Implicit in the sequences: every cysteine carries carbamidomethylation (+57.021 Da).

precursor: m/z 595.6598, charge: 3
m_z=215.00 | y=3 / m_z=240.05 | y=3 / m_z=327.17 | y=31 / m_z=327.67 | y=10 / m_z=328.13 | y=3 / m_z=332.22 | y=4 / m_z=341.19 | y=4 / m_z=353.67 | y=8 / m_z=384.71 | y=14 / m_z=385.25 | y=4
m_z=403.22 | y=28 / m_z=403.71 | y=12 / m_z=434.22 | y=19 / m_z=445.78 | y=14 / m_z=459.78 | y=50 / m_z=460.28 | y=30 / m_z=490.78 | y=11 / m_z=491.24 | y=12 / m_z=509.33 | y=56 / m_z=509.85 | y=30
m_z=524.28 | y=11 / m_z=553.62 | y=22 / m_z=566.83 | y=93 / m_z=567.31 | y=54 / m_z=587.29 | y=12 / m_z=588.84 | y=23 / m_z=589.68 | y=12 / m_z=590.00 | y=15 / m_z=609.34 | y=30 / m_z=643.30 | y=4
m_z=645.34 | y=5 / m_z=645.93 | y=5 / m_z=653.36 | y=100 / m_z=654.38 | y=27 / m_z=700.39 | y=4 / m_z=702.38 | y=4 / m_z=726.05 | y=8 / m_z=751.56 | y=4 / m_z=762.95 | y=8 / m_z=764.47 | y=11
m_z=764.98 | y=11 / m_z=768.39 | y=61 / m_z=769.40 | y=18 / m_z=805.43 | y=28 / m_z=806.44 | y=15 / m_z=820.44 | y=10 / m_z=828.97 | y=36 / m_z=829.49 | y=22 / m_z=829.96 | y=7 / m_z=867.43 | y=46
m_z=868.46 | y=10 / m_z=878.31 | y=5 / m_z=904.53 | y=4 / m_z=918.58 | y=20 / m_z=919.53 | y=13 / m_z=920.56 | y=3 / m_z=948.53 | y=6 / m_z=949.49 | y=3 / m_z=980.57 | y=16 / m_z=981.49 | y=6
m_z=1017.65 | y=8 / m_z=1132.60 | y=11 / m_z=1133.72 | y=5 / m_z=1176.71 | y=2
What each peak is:
332.22 y4
653.36 y7 +PSH
327.17 y7 2+
768.39 y8 +D
384.71 y8 2+
867.43 y9 +V
434.22 y9 2+
980.57 y10 +I
491.24 y10 2+
1176.71 y12 +PV
588.84 y12 2+
645.34 y13 2+ +L
764.47 y15 2+ +TH
828.97 y16 2+ +E
609.34 b5
353.67 b6 2+ +P
805.43 b7 +V
403.22 b7 2+
918.58 b8 +I
459.78 b8 2+
1017.65 b9 +V
509.33 b9 2+
1132.60 b10 +D
566.83 b10 2+
762.95 b14 2+
341.19 b3-H2O
654.38 y7 isotope
769.40 y8 isotope
806.44 b7 isotope
868.46 y9 isotope
919.53 b8 isotope
981.49 y10 isotope
1133.72 b10 isotope
Match: KETHLPVIVDPSHAGGK - confident, 99%
Mods: none | Chemical formula: C79H129N23O24 | Precursor error: -0.3 ppm | Matched intensity: 70% | Bond coverage: 11 of 16 | From protein: 3-deoxy-7-phosphoheptulonate synthase (BAE27_06605, A0A1E7YZJ6) | Residues: 261-277 | Organism: Acidithiobacillus caldus

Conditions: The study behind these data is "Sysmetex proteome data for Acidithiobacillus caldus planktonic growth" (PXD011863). Species of origin: Acidithiobacillus caldus. Recorded for this sample: material: planktonic cells. The digestion used trypsin. The mass spectrometer was LTQ Orbitrap Elite. Fragment tolerance: 0.5 m/z.